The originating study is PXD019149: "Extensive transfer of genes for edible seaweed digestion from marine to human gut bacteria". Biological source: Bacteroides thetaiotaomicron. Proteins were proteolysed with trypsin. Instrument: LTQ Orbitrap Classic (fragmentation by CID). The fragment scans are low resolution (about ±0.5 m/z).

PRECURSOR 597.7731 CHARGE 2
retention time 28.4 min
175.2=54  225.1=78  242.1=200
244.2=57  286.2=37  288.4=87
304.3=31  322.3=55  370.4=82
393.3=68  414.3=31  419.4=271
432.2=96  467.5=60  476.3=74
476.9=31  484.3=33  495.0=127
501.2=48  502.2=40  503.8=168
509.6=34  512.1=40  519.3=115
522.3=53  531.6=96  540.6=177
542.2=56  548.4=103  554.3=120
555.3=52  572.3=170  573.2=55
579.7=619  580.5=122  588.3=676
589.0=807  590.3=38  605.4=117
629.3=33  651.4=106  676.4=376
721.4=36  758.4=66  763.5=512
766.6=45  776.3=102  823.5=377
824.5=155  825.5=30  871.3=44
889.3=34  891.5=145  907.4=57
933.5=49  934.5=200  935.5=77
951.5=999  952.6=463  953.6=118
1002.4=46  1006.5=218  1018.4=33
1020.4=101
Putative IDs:
1. STDQSAGEMLR	0.99
Chemical formula: C46H79N15O20S
Error: -2.5 ppm
Share of listed intensity explained: 42%
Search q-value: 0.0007
Protein match: Arginine repressor (argR, Q8A1A4)
Location: 74-84
Species: Bacteroides thetaiotaomicron
Observed mass: 1193.532 Da
Assigned peaks: y1 = 175.2; y2 = 288.4; y3 = 419.4; y4 = 548.4; y5 = 605.4; y6 = 676.4; y7 = 763.5; y8 = 891.5; y9 = 1006.5; y9^2+ = 503.8; y10^2+ = 554.3; b3 = 304.3; b4 = 432.2; b5 = 519.3; b6 = 590.3; b8 = 776.3; b9 = 907.4; b10 = 1020.4; y9-H2O^2+ = 495.0; b3-H2O = 286.2; b4-H2O = 414.3; b5-H2O = 501.2; b6-H2O = 572.3; b7-H2O = 629.3; b8-H2O = 758.4; b9-H2O = 889.3; p-H2O^2+ = 589.0